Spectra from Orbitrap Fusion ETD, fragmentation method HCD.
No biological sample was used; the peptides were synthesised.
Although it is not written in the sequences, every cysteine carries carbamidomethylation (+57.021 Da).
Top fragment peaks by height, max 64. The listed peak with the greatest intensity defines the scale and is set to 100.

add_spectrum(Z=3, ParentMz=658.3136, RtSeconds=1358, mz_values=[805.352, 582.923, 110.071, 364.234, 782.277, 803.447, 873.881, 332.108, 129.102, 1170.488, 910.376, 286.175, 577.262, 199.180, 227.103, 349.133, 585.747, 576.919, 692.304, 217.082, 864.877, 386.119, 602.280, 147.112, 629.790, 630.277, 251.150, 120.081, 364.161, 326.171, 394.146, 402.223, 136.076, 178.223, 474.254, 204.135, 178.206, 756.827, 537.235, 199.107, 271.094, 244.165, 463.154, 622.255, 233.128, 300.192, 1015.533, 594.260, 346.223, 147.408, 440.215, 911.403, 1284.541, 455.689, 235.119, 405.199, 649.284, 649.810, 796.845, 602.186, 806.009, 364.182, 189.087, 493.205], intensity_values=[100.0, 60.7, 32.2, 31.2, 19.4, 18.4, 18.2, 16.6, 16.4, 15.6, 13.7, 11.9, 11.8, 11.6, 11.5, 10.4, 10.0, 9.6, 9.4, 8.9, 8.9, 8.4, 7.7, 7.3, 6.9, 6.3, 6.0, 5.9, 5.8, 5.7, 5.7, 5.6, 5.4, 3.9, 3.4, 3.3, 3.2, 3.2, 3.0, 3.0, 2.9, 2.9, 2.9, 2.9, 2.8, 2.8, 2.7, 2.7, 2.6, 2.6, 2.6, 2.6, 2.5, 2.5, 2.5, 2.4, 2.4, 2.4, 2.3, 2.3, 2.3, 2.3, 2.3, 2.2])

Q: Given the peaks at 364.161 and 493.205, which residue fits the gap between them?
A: The gap amounts to 129.044; the matching residue is glutamate (E) at residue mass 129.043.

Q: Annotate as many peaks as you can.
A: y1 +K (147.11), y2 +G (204.14), y3 +C (364.16), y4 +E (493.21), y5 +E (622.26), y6 +C (782.28), y7 +K (910.38), y7(2+) (455.69), y9 +PY (1170.49), y9(2+) (585.75), y10 +N (1284.54), y11(2+) +V (692.30), y12(2+) +E (756.83), y13(2+) +P (805.35), y13(3+) (537.24), y14(2+) +H (873.88), y14(3+) (582.92), b3 +IIH (364.23), b7 (803.45), b7(2+) (402.22), y1-H2O (129.10), y14-H2O(2+) (864.88), b3-H2O (346.22), a2 (199.18), internal-PE-CO (199.11), internal-PE (227.10), internal-HP (235.12), internal-IH (251.15), internal-PEV (326.17), internal-PEVN (440.22), imm. H (110.07), imm. Y (136.08)

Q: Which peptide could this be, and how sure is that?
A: IIHPEVNPYKCEECGK
Estimated probability: 99%